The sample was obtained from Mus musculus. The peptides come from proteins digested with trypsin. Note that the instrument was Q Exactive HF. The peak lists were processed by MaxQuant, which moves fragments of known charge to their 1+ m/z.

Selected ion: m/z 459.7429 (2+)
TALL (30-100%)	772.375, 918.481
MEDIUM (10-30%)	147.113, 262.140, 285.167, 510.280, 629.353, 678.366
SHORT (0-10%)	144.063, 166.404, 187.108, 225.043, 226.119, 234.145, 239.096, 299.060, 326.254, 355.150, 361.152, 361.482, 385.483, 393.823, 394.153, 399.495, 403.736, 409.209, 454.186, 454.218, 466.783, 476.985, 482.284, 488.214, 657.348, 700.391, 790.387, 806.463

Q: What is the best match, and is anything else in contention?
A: AGRPQFDK
Estimated confidence: 95%

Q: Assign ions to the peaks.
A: y1 at 147.113 | y2 at 262.140 | y3 at 409.209 | b3 at 285.167 | b5 at 510.280 | b6 at 657.348 | b7 at 772.375 | a5 at 482.284 | a6 at 629.353 | parent at 918.481 | internal PQFD at 488.214

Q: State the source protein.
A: Activating signal cointegrator 1 complex subunit 3 (Ascc3, E9PZJ8), residues 854 to 861.

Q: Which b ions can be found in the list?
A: b3, b5, b6 and b7.